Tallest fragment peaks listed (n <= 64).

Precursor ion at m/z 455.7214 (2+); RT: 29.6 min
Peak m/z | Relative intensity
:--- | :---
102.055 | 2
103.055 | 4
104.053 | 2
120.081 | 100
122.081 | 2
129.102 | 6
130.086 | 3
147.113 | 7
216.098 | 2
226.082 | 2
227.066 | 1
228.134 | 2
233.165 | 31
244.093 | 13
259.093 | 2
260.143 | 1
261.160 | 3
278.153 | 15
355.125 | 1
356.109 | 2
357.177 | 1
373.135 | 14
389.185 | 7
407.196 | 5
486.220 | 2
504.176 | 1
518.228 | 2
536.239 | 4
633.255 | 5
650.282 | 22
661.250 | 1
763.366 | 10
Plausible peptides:
1) FLNEEMK (confident, 99%)
Mods: none | Calculated monoisotopic mass: 909.4266 Da | Intensity explained: 96% | Cleavages seen: 6 of 6 | Order taken from the database: none
Interpreted peaks: 102.055 = E immonium, 104.053 = M immonium, 120.081 = F immonium, 129.102 = y(1)-H2O, 130.086 = y(1)-NH3, 147.113 = y(1), 216.098 = internal NE-CO, 226.082 = internal NE-H2O, 228.134 = internal LN, 233.165 = a(2), 244.093 = internal NE, 259.093 = internal EE, 260.143 = y(2)-H2O, 261.160 = b(2), 278.153 = y(2), 355.125 = internal NEE-H2O, 357.177 = internal LNE, 373.135 = internal NEE, 389.185 = y(3)-H2O, 407.196 = y(3), 486.220 = internal LNEE, 504.176 = internal NEEM, 518.228 = y(4)-H2O, 536.239 = y(4), 633.255 = y(5)-NH3, 650.282 = y(5), 763.366 = y(6)

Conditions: The sample was taken from Macrostomum lignano. Experimental condition: strain: DV1. The peptides result from digestion with trypsin. For these measurements the instrument was Q Exactive and fragmentation was done by HCD.